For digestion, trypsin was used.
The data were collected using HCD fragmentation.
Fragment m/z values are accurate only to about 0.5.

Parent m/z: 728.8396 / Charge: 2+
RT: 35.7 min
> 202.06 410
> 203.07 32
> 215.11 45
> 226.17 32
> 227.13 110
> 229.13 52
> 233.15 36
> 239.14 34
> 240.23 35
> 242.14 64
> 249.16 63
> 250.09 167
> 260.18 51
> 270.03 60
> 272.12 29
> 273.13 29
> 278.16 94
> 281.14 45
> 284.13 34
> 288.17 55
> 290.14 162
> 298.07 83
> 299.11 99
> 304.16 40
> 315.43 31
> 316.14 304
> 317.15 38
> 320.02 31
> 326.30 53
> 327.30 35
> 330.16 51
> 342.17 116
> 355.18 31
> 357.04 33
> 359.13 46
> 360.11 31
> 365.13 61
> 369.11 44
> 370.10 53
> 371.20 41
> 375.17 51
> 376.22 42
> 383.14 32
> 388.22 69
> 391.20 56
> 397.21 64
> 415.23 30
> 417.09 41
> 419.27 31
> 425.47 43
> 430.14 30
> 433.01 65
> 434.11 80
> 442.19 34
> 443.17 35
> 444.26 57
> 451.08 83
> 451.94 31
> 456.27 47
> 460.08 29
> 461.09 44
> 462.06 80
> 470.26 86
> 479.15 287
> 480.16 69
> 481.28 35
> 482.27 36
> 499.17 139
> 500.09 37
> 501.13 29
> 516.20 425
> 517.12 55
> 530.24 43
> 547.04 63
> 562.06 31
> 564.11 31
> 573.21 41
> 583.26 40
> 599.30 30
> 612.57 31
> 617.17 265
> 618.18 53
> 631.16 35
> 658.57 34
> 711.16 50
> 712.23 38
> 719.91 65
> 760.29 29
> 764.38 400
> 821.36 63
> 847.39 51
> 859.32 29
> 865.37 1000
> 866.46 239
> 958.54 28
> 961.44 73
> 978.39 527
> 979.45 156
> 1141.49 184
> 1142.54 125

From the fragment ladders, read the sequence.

The uncharged mass of the precursor at m/z 728.8396 (2+) is 1455.665 Da.

Reading from the C-terminal end, the y series starts at water plus a proton (19.018):
y2 290.14: +271.12 = a gap (could be D + R, in either order)
y3 419.27: +129.13 = E
y4 516.20: +96.93 = P
y5 617.17: +100.97 = T
y6 764.38: +147.21 = F
y7 865.37: +100.99 = T
y8 978.39: +113.02 = L/I
y9 1141.49: +163.10 = Y
End of the y ladder to MH+: 315.18 = a gap (could be E + W, in either order)

Stepping through the b ions from the N-terminus, beginning from a proton (1.007):
b2 202.06: +201.05 = a gap (could be N + S, in either order)
b3 316.14: +114.08 = N
b4 479.15: +163.01 = Y

Sequence with mass gaps: (201.05 Da)NYLTFTPE(271.12 Da). Each L may be isoleucine.

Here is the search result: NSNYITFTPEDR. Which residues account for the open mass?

The gap of 201.05 is NS, calculated 201.075.
The gap of 271.12 is DR, calculated 271.128.
Its calculated mass is 1455.663 Da, and the precursor gives 1455.665.

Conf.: confident
Fragment ions:
290.14  y2
419.27  y3
516.20  y4
617.17  y5
764.38  y6
865.37  y7
978.39  y8
1141.49  y9
202.06  b2
316.14  b3
479.15  b4
272.12  y2-H2O
273.13  y2-NH3
499.17  y4-NH3
847.39  y7-H2O
961.44  y8-NH3
298.07  b3-H2O
299.11  b3-NH3
461.09  b4-H2O
462.06  b4-NH3
288.17  a3
451.08  a4
480.16  b4 iso1
500.09  y4-NH3 iso1
517.12  y4 iso1
618.18  y5 iso1
866.46  y7 iso1
979.45  y8 iso1
1142.54  y9 iso1